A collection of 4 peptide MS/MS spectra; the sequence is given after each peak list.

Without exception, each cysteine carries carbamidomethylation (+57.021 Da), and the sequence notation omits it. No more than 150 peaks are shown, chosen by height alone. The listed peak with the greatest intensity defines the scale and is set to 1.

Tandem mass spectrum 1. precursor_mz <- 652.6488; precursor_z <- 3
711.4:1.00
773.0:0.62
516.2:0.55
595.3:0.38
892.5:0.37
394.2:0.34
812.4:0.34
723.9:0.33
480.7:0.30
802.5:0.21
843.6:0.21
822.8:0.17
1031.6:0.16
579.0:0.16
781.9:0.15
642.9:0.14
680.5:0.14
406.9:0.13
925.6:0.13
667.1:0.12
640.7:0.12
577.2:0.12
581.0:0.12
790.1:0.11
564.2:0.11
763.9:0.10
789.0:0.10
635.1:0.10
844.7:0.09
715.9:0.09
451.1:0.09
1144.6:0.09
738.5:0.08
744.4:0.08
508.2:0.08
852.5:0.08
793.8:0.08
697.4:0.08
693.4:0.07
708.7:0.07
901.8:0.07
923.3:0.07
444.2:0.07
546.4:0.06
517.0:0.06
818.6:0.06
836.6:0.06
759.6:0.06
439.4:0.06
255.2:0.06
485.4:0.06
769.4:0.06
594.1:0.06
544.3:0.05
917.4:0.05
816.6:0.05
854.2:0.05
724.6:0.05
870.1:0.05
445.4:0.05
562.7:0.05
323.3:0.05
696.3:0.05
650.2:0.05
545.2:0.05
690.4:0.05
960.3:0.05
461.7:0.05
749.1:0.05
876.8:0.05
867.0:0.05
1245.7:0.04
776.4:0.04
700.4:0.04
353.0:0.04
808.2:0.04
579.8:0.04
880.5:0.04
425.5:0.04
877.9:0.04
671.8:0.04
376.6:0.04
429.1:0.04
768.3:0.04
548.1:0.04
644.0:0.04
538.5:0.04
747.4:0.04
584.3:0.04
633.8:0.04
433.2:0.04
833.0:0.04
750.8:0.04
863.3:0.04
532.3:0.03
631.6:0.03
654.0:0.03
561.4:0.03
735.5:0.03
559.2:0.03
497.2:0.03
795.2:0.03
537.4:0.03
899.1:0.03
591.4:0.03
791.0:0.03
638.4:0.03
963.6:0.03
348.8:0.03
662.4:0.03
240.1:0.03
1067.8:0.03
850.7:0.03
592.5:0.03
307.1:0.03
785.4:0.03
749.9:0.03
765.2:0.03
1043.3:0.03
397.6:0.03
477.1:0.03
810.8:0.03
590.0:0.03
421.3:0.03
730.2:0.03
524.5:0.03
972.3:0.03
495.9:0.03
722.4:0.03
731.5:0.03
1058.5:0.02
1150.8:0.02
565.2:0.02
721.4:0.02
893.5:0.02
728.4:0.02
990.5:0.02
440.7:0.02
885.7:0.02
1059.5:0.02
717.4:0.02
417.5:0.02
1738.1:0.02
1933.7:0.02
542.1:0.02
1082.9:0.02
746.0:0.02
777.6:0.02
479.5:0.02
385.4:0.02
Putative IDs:
  GPPAAGGAPAAAAALTPTGS[Phospho]GGR: fairly high, 90%
  GPPAAGGAPAAAAALTPT[Phospho]GSGGR: very low, 10%
Localization is not certain.
PTMs: phosphorylation on S20
Formula: C79H131N26O30P
Cleavages seen: 9 of 22
Peak identities (top candidate): 711.4 [y7] | 812.4 [y8] | 406.9 [y8^2] | 925.6 [y9] | 781.9 [y18^2] | 323.3 [b4] | 394.2 [b5] | 508.2 [b7] | 747.4 [b10] | 818.6 [b11] | 480.7 [b13^2] | 1031.6 [b14] | 516.2 [b14^2] | 1144.6 [b15] | 1245.7 [b16] | 693.4 [y7-H2O] | 485.4 [y11-H3PO4^2] | 680.5 [y15-H2O^2] | 715.9 [y16-H2O^2] | 744.4 [y17-H2O^2] | 773.0 [y18-H2O^2] | 852.5 [y21-H3PO4^2] | 892.5 [y21-H2O^2] | 640.7 [y14^2 or y15-H3PO4^2]

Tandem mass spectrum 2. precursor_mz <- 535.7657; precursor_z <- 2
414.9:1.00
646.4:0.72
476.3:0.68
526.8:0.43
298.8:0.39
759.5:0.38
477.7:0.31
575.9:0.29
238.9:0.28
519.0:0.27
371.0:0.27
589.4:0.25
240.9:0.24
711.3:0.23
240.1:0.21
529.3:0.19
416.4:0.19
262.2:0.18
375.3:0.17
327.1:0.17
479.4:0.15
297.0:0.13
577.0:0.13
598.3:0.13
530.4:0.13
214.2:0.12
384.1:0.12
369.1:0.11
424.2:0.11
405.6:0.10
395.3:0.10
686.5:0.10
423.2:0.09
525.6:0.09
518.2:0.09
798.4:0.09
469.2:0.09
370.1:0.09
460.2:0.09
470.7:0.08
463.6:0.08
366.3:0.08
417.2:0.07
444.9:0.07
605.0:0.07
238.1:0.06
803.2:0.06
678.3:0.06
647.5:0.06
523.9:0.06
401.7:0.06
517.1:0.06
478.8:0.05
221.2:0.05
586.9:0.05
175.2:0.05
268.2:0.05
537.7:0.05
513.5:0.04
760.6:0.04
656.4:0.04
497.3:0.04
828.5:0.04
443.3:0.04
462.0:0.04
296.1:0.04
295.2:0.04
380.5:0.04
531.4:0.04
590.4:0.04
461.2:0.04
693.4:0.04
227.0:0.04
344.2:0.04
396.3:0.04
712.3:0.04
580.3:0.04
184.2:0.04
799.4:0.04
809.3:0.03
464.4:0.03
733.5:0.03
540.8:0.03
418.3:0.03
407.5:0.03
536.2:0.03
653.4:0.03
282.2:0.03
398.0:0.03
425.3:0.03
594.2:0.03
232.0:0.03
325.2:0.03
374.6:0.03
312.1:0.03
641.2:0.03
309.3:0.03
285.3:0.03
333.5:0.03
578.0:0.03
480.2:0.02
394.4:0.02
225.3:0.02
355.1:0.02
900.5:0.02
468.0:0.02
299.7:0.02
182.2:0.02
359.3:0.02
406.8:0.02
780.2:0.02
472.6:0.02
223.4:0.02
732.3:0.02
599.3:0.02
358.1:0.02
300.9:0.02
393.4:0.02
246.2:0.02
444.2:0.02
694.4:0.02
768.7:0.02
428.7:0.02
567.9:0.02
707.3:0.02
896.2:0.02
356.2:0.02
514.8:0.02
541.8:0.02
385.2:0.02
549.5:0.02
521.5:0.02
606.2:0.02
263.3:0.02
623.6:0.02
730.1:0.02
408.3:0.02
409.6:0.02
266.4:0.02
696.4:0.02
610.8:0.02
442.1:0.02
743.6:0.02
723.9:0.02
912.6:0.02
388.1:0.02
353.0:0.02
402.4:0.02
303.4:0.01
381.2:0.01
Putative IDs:
  SGS[Phospho]LGLTLSR: fairly high, 95%
PTMs: phosphorylation on S3
Formula: C41H76N13O18P
Cleavages seen: 7 of 9
Peak identities: 175.2 [y1] | 262.2 [y2] | 375.3 [y3] | 476.3 [y4] | 589.4 [y5] | 646.4 [y6] | 759.5 [y7] | 312.1 [b3] | 828.5 [y8-H3PO4] | 414.9 [y8-H3PO4^2] | 214.2 [b3-H3PO4] | 497.3 [b6-H3PO4] | 598.3 [b7-H3PO4] | 526.8 [precursor-H2O^2] | 590.4 [y5 iso1] | 599.3 [b7-H3PO4 iso1] | 647.5 [y6 iso1] | 760.6 [y7 iso1]

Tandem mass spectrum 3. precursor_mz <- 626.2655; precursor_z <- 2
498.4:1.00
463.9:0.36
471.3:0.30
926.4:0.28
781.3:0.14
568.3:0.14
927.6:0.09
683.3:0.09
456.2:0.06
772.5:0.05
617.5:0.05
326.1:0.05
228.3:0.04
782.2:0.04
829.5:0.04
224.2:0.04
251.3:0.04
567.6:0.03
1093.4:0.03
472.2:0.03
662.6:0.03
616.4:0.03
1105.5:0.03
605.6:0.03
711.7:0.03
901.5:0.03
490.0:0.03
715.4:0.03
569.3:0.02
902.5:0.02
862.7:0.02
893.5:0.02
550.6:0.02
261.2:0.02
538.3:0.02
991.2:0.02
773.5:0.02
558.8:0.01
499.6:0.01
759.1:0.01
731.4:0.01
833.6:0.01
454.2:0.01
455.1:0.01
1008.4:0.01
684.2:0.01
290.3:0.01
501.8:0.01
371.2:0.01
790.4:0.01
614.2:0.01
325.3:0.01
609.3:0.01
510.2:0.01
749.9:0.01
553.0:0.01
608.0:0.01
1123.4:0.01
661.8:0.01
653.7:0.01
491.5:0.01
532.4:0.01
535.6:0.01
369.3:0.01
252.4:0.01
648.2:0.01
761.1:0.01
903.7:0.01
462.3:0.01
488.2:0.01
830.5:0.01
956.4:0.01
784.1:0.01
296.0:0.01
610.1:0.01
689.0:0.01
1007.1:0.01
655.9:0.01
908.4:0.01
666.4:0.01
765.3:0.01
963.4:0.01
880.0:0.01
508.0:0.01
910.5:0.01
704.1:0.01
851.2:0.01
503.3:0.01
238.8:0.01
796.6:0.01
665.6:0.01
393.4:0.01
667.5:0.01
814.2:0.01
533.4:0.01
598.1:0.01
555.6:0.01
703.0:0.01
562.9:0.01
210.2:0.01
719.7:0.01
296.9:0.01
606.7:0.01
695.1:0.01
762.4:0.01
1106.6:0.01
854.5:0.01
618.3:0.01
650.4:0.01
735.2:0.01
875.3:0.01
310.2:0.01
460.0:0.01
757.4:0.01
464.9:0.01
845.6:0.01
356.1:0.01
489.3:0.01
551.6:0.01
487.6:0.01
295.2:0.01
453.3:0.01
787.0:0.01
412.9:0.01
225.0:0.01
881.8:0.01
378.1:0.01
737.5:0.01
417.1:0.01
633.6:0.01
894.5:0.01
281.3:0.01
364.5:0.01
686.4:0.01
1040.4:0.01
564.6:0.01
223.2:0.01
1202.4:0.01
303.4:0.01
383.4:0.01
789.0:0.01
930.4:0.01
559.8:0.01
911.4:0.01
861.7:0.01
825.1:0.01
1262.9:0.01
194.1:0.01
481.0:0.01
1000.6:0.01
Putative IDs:
  SAS[Phospho]PGGEDPLNK: fairly high, 95%
  S[Phospho]ASPGGEDPLNK: very low, 5%
Localization is not certain.
PTMs: phosphorylation on S3
Formula: C48H79N14O23P
Cleavages seen: 7 of 11
Peak identities (top candidate): 471.3 [y4] | 715.4 [y6] | 772.5 [y7] | 829.5 [y8] | 926.4 [y9] | 463.9 [y9^2] | 1093.4 [y10] | 326.1 [b3] | 781.3 [b8] | 1105.5 [b11] | 498.4 [y10-H3PO4^2] | 228.3 [b3-H3PO4] | 683.3 [b8-H3PO4] | 568.3 [b7-H3PO4 or y5-H2O] | 617.5 [precursor-H2O^2] | 472.2 [y4 iso1] | 684.2 [b8-H3PO4 iso1] | 773.5 [y7 iso1] | 782.2 [b8 iso1] | 830.5 [y8 iso1] | 927.6 [y9 iso1] | 1106.6 [b11 iso1]

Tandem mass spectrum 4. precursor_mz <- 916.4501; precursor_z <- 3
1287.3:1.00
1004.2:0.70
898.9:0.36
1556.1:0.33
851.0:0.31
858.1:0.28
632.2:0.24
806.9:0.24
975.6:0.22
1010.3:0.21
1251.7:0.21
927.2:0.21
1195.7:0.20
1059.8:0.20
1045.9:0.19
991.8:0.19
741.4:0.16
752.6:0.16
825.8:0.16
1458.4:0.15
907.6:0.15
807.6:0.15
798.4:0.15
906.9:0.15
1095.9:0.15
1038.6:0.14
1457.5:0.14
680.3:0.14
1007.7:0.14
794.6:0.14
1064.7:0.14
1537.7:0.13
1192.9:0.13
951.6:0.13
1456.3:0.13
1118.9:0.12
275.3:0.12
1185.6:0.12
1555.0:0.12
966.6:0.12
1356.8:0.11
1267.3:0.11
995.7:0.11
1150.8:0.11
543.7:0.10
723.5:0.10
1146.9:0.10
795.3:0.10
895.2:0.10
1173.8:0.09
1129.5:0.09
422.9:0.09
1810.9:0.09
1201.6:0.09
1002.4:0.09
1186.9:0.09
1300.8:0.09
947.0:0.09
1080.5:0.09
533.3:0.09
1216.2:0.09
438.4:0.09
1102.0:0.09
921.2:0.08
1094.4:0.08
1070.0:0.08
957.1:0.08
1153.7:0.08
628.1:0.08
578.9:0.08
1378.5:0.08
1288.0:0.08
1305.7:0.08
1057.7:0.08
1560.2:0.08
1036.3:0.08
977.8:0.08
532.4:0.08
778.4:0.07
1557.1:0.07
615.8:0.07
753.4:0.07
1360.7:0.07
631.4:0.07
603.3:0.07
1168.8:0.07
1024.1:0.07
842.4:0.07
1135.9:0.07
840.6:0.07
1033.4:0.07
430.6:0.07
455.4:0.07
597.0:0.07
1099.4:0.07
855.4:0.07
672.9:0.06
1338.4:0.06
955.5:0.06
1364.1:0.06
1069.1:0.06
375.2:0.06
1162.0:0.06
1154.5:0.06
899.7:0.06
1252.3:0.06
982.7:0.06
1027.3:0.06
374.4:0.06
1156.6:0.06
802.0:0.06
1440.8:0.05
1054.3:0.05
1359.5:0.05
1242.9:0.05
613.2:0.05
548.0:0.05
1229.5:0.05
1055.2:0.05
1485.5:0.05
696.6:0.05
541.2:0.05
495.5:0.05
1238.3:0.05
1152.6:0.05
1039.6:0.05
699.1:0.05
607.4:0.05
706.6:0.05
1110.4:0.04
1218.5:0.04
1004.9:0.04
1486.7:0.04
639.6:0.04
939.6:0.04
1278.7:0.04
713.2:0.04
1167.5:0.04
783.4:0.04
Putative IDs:
  GAALLSEVGGGDSGGGAGAAGAGS[Phospho]PISLALAR: fairly high, 85%
PTMs: phosphorylation on S24
Formula: C111H188N35O44P
Cleavages seen: 12 of 31
Peak identities: 840.6 [y8] | 1007.7 [y9] | 1064.7 [y10] | 1192.9 [y12] | 947.0 [y22^2] | 975.6 [y23^2] | 1004.2 [y24^2] | 741.4 [b8] | 798.4 [b9] | 855.4 [b10] | 1356.8 [b17] | 1556.1 [b20] | 778.4 [b20^2] | 806.9 [b21^2] | 842.4 [b22^2] | 1059.8 [b26^2] | 1251.7 [b30^2] | 1287.3 [b31^2] | 455.4 [y9-H3PO4^2] | 548.0 [y12-H3PO4^2] | 1069.1 [y26-H3PO4^2] | 1537.7 [b20-H2O] | 1238.3 [b31-H3PO4^2] | 966.6 [y10-H3PO4 or y23-H2O^2] | 1557.1 [b20 iso1]

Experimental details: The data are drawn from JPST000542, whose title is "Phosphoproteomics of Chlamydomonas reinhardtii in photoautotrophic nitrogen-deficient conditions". Digestion of the proteins employed trypsin. Data were collected on LTQ Orbitrap. Fragment masses are of low resolution, good to about 0.5 m/z.